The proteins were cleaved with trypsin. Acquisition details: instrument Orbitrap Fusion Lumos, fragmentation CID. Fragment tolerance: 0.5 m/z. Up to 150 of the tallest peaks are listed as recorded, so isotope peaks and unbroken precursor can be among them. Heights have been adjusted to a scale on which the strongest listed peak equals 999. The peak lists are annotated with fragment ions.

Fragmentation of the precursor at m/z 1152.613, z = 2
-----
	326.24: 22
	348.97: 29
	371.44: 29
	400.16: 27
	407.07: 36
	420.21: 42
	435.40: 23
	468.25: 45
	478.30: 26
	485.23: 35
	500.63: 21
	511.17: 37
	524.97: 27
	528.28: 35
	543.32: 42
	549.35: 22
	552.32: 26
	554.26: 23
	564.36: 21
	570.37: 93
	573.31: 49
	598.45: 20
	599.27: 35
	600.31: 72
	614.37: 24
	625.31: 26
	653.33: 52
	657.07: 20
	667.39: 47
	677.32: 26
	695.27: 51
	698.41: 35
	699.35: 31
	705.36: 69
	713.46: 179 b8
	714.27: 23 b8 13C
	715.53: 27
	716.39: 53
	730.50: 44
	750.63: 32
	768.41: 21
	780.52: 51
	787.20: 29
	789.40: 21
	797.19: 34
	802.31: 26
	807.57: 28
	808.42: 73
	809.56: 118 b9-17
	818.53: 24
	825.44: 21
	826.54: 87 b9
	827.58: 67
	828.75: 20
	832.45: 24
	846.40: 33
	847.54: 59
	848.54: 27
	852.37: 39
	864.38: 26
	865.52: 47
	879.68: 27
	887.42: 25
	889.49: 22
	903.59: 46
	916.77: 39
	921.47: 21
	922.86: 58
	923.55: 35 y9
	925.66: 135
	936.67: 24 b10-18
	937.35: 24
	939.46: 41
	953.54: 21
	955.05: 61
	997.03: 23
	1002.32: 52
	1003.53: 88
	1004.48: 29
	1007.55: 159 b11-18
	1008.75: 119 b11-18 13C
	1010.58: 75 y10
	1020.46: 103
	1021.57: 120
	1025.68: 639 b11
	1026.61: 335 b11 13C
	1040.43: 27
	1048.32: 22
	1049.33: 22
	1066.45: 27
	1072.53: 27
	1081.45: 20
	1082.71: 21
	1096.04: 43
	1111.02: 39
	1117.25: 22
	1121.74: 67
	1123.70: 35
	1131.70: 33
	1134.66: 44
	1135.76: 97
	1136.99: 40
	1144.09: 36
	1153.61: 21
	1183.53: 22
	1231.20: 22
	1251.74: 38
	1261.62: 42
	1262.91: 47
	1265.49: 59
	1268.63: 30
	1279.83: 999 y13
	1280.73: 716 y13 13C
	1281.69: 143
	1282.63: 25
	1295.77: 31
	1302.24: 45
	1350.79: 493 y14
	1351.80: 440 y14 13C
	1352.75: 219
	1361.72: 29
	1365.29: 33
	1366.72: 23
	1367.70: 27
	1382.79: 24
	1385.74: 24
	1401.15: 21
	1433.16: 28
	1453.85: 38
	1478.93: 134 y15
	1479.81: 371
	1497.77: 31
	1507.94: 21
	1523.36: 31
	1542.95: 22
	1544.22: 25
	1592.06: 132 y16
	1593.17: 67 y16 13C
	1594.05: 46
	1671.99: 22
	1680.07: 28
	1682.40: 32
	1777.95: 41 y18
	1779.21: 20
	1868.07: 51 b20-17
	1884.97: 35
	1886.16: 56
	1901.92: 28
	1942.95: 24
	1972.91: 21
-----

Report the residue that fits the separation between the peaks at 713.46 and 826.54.
gap=113.08; residue=leucine or isoleucine (L/I); residue mass=113.08

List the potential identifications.
GGIIDAGELKAPTASAFATISASR - almost certain, 99%